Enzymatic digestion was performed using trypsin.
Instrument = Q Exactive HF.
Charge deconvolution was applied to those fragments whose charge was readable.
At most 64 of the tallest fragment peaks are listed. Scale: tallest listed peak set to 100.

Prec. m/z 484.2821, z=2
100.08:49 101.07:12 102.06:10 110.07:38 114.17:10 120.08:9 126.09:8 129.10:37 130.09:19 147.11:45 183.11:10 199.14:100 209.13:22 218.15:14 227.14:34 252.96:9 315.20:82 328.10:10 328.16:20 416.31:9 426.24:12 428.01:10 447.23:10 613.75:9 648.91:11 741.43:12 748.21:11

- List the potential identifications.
  [Delta:H(2)C(2)]-VTAQQVPAK (prob. 90%)

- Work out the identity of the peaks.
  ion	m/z
a2	199.14
y3	315.20
y1	147.11
y1-18	129.10
b2	227.14
b2-18	209.13
AQQ internal	328.16
y1-17	130.09
y2	218.15
b4	426.24
imm Q	101.07
y7	741.43
b1	126.09

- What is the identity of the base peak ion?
  The peak at m/z 199.14 belongs to a2, i.e. the first 2 residues (VT), charge 1+, minus CO.